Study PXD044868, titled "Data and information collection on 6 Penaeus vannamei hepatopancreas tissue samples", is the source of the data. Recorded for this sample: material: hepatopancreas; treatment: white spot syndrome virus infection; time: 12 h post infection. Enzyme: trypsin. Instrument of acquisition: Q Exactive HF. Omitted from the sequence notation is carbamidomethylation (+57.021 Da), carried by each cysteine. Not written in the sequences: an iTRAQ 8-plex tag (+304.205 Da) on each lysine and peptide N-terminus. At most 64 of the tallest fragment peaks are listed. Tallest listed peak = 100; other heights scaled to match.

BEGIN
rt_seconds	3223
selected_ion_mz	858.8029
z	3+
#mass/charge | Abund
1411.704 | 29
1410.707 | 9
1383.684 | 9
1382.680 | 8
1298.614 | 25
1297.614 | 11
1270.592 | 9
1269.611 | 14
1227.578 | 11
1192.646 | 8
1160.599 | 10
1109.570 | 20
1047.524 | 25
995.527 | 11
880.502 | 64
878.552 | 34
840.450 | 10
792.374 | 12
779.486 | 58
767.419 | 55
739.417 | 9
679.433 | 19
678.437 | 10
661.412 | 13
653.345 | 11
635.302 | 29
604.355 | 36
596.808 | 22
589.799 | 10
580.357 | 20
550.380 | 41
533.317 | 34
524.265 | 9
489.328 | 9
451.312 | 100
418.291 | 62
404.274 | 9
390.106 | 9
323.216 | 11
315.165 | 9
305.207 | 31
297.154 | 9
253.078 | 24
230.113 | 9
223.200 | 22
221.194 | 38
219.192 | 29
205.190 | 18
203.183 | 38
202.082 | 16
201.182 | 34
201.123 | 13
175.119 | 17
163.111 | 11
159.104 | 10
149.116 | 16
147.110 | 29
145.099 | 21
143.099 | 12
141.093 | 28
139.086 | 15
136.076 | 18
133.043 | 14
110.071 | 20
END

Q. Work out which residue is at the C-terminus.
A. Residue: lysine (K).

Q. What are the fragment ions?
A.
- y1+ +K, 451.312
- y2+ +V, 550.380
- y3+ +Q, 678.437
- y4+ +T, 779.486
- y5+ +V, 878.552
- b1+ +L, 418.291
- b2+ +D, 533.317
- b3+ +A, 604.355
- b4+ +Y, 767.419
- b5+ +I, 880.502
- b6+ +N(deam), 995.527
- b7+ +N, 1109.570
- b8+ +C, 1269.611
- b9+ +L, 1382.680
- y3-NH3+, 661.412
- SL internal, 201.123
- NS internal, 202.082
- TQ internal, 230.113
- LNS-H2O internal, 297.154
- LNS internal, 315.165
- N(deam)NC internal, 390.106
- Imm-C(cam), 133.043
- Imm-Y, 136.076
- b9+ 13C, 1383.684

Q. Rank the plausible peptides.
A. LDAYIN(deam)NCLNSLVTQVK
Posterior probability: 0.95

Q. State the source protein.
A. GH5 family protein GH5E (C7M84_015683, A0A423SQ44), residues 205 to 221.